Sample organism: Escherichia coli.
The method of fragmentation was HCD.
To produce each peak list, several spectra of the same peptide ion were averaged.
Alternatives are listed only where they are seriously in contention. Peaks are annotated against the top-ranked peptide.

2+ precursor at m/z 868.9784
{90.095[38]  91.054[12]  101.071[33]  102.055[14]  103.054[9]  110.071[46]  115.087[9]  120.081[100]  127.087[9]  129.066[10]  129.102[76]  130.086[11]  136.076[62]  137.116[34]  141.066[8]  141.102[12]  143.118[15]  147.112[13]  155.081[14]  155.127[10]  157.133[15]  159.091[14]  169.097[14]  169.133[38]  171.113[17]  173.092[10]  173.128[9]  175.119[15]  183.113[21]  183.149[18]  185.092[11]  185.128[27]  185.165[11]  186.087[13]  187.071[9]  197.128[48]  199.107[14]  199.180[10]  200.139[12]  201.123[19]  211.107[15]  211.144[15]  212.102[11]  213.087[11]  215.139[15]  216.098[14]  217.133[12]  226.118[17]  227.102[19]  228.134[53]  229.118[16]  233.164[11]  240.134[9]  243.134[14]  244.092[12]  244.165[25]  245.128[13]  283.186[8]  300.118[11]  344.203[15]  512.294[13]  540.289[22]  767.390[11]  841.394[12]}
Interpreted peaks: {"155.13": "y1", "283.19": "y3", "841.39": "y9", "228.13": "b2", "137.12": "y1-H2O", "211.11": "b2-NH3", "200.14": "a2", "102.06": "imm E", "120.08": "imm F"}
Candidates, best first:
#1 LNIPVIFVSGGPMEAGK(+8.01): 90%
Share of listed intensity explained: 21%
Cleavages seen: 4 of 16